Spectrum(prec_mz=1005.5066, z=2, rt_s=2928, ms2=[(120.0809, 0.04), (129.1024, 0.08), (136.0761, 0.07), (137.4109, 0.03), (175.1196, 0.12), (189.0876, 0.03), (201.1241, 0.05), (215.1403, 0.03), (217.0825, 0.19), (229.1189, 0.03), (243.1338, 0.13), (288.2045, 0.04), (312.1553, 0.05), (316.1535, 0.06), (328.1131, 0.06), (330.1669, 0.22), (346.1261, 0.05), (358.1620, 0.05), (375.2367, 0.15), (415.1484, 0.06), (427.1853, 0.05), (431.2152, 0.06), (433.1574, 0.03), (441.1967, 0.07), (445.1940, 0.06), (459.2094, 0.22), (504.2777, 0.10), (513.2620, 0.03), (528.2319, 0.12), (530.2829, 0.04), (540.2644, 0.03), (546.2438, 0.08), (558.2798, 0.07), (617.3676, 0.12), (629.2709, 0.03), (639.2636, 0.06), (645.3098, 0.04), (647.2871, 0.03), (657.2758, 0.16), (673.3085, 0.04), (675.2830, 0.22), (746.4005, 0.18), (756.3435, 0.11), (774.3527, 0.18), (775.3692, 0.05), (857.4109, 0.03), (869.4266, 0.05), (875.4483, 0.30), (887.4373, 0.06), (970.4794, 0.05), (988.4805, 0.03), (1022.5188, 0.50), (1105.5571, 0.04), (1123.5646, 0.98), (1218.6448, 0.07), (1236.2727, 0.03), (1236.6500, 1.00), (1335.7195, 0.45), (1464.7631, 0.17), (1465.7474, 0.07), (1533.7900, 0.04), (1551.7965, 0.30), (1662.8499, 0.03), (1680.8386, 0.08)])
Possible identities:
1) TDLESEVLTFEELESIR (99%)
Mods: none | Calculated mass: 2008.9841 Da | Mass error: +7.2 ppm | Intensity explained: 89% | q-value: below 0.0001 | Protein match: UPF0251 protein MMP0619 (MMP0619, Q6LZK8) | Species: Methanococcus maripaludis | Measured neutral mass: 2008.999 Da | Order taken from the database: T1-D2
Fragment matches: y1 (175.1196), y2 (288.2045), y3 (375.2367), y4 (504.2777), y5 (617.3676), y6 (746.4005), y7 (875.4483), y8 (1022.5188), y9 (1123.5646), y10 (1236.6500), y11 (1335.7195), y12 (1464.7631), y13 (1551.7965), y14 (1680.8386), b2 (217.0825), b3 (330.1669), b4 (459.2094), b5 (546.2438), b6 (675.2830), b7 (774.3527), b8 (887.4373), b9 (988.4805), y9-H2O (1105.5571), y10-H2O (1218.6448), y13-H2O (1533.7900), b3-H2O (312.1553), b4-H2O (441.1967), b5-H2O (528.2319), b6-H2O (657.2758), b7-H2O (756.3435), b8-H2O (869.4266), b9-H2O (970.4794), a2 (189.0876), a4 (431.2152), a6 (647.2871), internal-SI (201.1241), internal-LT (215.1403), internal-DL (229.1189), internal-LE (243.1338), internal-SEV (316.1535), internal-ESE-H2O (328.1131), internal-ESE (346.1261), internal-DLE (358.1620), internal-DLES (445.1940), imm. F (120.0809)

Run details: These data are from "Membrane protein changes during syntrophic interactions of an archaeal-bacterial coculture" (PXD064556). Organisms in this study: Nitratidesulfovibrio vulgaris str. Hildenborough and Methanococcus maripaludis S2. Recorded for this sample: treatment: monoculture; material: whole cells; medium: CCMA medium, anaerobic, 37 °C; time: stationary phase. Proteins were proteolysed with trypsin. Fragment spectra were generated by HCD and measured on Orbitrap Exploris 480.